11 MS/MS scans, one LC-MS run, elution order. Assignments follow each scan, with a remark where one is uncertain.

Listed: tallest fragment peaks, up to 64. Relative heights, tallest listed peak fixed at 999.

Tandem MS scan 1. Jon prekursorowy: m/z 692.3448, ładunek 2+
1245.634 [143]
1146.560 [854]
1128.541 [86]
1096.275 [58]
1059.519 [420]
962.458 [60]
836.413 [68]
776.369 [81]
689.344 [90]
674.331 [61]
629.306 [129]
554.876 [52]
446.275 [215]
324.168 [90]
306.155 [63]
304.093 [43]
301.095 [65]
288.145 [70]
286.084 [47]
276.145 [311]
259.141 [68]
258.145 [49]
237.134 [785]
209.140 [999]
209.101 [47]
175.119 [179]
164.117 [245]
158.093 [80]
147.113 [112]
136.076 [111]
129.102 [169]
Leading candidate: HVSPSVSPMTAGGR picked at isotope +1
ID confidence: 0.99
Alternatives: none in contention
Peak labels: a2 209.140; y12 1146.560; b2 237.134; y11 1059.519; y1 175.119; y13 1245.634; b3 324.168; y7 689.344; y12-H2O 1128.541; y8 776.369; y1-NH3 158.093; b3-H2O 306.155; y10 962.458

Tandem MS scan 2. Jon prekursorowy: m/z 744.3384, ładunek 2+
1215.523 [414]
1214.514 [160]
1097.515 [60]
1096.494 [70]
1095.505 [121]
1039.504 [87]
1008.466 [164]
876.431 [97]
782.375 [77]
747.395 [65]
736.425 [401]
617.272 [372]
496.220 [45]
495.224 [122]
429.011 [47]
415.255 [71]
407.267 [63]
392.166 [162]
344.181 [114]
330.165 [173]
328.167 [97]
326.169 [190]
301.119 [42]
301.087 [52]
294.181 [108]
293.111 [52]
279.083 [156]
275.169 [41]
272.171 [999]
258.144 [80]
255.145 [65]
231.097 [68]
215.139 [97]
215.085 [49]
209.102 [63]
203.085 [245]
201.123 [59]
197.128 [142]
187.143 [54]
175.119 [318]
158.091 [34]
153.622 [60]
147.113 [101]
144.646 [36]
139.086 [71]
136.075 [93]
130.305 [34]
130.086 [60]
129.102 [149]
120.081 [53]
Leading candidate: M[+15.9949]MLSPETSVC[+57.0215]STK picked at isotope +1
ID confidence: 0.60
Alternatives: MM[+15.9949]LSPETSVC[+57.0215]STK picked at isotope +1, probability 0.40
The peaks do not settle the modification site.
Peak labels (first sequence): y9 1008.466; b3 392.166; b2 279.083; y1-H2O 129.102; y4 495.224; y10 1095.505; y1 147.113; b3-CH4SO 328.167; y7 782.375; y1-NH3 130.086; b2-CH4SO 215.085; y9-NH3^2 496.220

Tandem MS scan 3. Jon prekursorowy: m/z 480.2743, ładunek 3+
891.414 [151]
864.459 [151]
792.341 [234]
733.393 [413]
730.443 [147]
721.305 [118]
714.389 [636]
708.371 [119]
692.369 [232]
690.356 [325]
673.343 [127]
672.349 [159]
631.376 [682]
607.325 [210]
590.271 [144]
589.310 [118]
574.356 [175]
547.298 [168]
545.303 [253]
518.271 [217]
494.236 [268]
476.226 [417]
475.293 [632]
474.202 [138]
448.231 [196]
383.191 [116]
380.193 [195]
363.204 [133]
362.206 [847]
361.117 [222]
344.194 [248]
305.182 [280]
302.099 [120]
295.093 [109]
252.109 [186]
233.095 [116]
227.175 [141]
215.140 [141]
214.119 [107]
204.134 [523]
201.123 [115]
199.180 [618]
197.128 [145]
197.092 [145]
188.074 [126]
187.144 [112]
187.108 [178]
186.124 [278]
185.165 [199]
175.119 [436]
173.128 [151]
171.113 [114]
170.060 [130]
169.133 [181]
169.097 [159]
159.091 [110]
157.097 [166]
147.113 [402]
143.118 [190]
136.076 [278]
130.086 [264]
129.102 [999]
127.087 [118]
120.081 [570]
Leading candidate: ELHNLTVGVIGTGK picked at isotope +1
ID confidence: 0.99
Alternatives: none in contention
Peak labels: y1-H2O 129.102; y4 362.206; y7 631.376; y5 475.293; y2 204.134; b4-H2O 476.226; y1 147.113; b6-H2O 690.356; y3 305.182; y2-H2O 186.124; b4 494.236; y1-NH3 130.086; y4-H2O 344.194; b5 607.325; b3 380.193; y2-NH3 187.108; y6 574.356; b8 864.459; y8 730.443; a2 215.140; b6 708.371; b5-H2O 589.310

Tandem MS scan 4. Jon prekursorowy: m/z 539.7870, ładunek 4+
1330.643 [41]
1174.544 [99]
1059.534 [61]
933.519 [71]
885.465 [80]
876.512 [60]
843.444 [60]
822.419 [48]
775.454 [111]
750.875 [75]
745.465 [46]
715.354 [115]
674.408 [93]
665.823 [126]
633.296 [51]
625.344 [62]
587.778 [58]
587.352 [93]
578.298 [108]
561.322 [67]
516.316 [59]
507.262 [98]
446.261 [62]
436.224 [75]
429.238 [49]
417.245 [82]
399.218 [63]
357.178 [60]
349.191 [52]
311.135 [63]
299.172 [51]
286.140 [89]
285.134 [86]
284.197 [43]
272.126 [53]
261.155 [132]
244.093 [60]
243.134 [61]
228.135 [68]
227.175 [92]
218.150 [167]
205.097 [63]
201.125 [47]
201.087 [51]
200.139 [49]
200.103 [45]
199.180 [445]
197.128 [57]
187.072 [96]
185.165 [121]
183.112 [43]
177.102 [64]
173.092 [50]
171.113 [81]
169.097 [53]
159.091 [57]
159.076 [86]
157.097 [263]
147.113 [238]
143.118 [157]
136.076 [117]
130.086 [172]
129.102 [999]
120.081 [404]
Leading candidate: LIGVEAAGLGVDTDKHAASMAK picked at isotope +2
ID confidence: 0.99
Alternatives: none in contention
Peak labels: y1-H2O 129.102; a2 199.180; y1 147.113; y1-NH3 130.086; y2 218.150; y13^2 665.823; y7 715.354; y6 578.298; y11 1174.544; y5 507.262; b2 227.175; int GVE 286.140; y15^2 750.875; y4 436.224; int GLG 228.135; y10 1059.534; int GVEA 357.178; y8 843.444; y11^2 587.778; int EAA 272.126; y3 349.191; int AGLG 299.172; y2-H2O 200.139; y2-NH3 201.125; int AAG 200.103; b3 284.197; y13 1330.643

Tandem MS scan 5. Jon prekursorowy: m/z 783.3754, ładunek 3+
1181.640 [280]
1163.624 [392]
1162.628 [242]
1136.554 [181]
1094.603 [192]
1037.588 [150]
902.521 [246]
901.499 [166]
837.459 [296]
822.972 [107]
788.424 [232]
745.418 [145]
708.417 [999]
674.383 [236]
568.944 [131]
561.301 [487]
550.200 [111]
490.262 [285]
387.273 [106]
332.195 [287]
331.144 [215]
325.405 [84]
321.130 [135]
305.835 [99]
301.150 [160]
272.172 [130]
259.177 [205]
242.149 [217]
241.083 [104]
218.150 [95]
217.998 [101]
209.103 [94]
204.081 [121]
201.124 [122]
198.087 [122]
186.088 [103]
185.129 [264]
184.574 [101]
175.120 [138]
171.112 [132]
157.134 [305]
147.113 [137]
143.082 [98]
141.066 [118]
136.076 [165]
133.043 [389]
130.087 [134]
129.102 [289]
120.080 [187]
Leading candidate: LGIC[+57.0215]ASSGSAC[+57.0215]TSGSLEPSHVLR picked at isotope +2
ID confidence: 0.90
Alternatives: none in contention
Peak labels: y6 708.417; y11-H2O 1163.624; imm(C(cam)) 133.043; y7 837.459; y11 1181.640; int GIC[+57.0215] 331.144; y10 1094.603; y9 1037.588; y1 175.120; b2 171.112; y3 387.273

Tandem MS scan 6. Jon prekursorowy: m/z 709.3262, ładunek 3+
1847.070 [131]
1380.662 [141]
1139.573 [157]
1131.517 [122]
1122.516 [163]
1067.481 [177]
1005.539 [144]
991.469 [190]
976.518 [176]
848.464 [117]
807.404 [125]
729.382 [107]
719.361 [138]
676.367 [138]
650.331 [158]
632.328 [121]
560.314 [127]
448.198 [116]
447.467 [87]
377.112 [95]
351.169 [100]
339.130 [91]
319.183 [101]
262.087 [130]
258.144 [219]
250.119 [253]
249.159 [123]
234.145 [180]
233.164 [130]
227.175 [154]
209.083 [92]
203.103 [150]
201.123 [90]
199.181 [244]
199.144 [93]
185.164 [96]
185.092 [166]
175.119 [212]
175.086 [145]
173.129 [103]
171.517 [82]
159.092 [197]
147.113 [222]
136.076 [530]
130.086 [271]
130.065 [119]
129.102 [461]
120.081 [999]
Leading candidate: M[+15.9949]NDQQLGSLMGDIKDNDSK picked at isotope +1
ID confidence: 0.90
Alternatives: none in contention
Peak labels: y1-H2O 129.102; y1-NH3 130.086; y1 147.113; y9 991.469; y2 234.145; y10 1122.516; y3^2 175.086; b2 262.087; b3 377.112

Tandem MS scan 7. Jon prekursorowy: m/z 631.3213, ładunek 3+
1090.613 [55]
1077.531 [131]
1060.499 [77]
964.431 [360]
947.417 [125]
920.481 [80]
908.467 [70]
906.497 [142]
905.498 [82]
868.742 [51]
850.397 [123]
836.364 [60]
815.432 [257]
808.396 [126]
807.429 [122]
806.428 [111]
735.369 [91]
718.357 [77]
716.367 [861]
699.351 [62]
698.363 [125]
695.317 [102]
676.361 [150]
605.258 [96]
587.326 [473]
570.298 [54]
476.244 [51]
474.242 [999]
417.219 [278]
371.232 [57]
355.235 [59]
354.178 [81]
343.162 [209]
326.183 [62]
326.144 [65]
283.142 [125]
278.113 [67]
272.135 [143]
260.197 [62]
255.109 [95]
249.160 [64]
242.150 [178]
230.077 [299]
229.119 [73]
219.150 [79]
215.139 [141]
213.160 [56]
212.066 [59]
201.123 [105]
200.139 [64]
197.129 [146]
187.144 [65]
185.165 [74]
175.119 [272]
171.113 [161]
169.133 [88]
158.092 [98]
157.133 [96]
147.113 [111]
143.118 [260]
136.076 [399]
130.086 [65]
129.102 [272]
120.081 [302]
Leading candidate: N[+0.9840]NLKTDYNLVELGGANR
ID confidence: 0.55
Alternatives: NN[+0.9840]LKTDYNLVELGGANR, probability 0.45
The peaks do not settle the modification site.
Peak labels (first sequence): y5 474.242; y7 716.367; y6 587.326; imm(Y) 136.076; b8 964.431; b2 230.077; y4 417.219; y1 175.119; int LG-CO 143.118; y8 815.432; b3 343.162; int LG 171.113; y2-NH3 272.135; b9 1077.531; b8-NH3 947.417; y7-H2O 698.363; b7 850.397; int VE-CO 201.123; y1-NH3 158.092; b9-NH3 1060.499; int LV-CO 185.165; int VE 229.119; int YN 278.113; y7-NH3 699.351; b2-H2O 212.066; int LV 213.160; y6-NH3 570.298

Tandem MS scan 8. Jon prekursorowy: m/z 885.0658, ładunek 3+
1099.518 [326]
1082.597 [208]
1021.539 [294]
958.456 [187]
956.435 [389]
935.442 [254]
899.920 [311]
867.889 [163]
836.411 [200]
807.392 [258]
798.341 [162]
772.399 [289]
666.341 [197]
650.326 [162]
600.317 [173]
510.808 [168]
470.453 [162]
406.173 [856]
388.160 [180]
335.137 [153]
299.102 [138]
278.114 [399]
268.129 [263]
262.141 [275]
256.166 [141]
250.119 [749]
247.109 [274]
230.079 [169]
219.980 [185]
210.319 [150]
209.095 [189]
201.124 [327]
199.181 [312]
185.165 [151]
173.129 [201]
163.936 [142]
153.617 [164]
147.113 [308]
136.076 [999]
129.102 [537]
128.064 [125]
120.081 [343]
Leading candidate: NYQYPSTPSISHM[+15.9949]FAMDYQLDK picked at isotope +1
ID confidence: 0.45
Alternatives: NYQYPSTPSISHMFAM[+15.9949]DYQLDK picked at isotope +1, probability 0.40
The peaks do not settle the modification site.
Peak labels (first sequence): imm(Y) 136.076; b3 406.173; a2 250.119; y1-H2O 129.102; b2 278.114; imm(F) 120.081; y15^2 899.920; y1 147.113; y2 262.141; y5 666.341; b3-H2O 388.160

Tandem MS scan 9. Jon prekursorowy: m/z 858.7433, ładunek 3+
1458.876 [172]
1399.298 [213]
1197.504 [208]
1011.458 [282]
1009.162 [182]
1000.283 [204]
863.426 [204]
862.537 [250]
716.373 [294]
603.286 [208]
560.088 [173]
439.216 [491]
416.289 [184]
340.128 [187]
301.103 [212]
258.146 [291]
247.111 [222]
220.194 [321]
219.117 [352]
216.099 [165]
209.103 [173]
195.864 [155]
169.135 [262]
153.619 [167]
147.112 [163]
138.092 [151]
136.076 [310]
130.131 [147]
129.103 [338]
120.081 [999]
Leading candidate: M[+15.9949]VGDLAIFMVQN[+0.9840]NLDENTIYEK
ID confidence: 0.30
Alternatives: M[+15.9949]VGDLAIFMVQNN[+0.9840]LDENTIYEK, probability 0.25; M[+15.9949]VGDLAIFMVQNNLDENTIYEK picked at isotope +1, probability 0.20; M[+15.9949]VGDLAIFMVQ[+0.9840]NNLDENTIYEK, probability 0.10
A deamidated peptide is hard to tell from a heavier isotope of the unmodified one.
Peak labels (first sequence): imm(F) 120.081; y3 439.216; a2 219.117; y1-H2O 129.103; imm(Y) 136.076; b7 716.373; y2-H2O 258.146; y8 1011.458; b2 247.111; b6 603.286; b8 863.426; int NT 216.099; y1 147.112

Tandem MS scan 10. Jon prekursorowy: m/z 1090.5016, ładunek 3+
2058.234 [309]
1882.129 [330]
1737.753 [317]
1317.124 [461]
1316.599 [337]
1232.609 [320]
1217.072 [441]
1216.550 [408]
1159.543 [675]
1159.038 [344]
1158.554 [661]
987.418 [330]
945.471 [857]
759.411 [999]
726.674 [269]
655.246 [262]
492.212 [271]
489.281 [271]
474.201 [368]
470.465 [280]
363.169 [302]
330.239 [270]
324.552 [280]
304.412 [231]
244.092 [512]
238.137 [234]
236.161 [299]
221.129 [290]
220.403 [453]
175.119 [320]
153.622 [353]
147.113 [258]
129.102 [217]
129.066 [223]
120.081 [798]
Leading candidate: AGDFTFSIDGTNADADRADVVADAN[+0.9840]GVNNTVR
ID confidence: 0.90
Alternatives: none in contention
Peak labels: y7 759.411; y9 945.471; imm(F) 120.081; y23^2 1158.554; b3 244.092; b5-H2O 474.201; y1 175.119; b17-NH3 1737.753; y4 489.281; b5 492.212; b2 129.066

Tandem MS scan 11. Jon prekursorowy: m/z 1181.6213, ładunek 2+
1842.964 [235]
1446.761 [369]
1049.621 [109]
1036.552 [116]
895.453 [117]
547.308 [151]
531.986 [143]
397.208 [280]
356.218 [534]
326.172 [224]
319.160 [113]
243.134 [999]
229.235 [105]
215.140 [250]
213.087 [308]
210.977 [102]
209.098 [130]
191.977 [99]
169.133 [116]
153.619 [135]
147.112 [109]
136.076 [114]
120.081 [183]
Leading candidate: IELYPDIAPNTVNNFISLAEK picked at isotope +1
ID confidence: 0.90
Alternatives: none in contention
Peak labels: b2 243.134; b3 356.218; y13 1446.761; int PD 213.087; int PDIA 397.208; a2 215.140; y17 1842.964; int PDI 326.172; imm(F) 120.081; y5 547.308; imm(Y) 136.076; y1 147.112

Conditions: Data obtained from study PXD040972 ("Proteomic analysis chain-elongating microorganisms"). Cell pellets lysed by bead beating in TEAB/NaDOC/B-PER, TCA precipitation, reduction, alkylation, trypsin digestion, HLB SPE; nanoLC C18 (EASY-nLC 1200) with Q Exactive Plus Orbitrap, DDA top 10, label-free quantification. Sample details: organism: Clostridium kluyveri-dominated enrichment culture; material: cell pellet; medium: mineral medium. Protease used: trypsin. Fragmentation was carried out by HCD.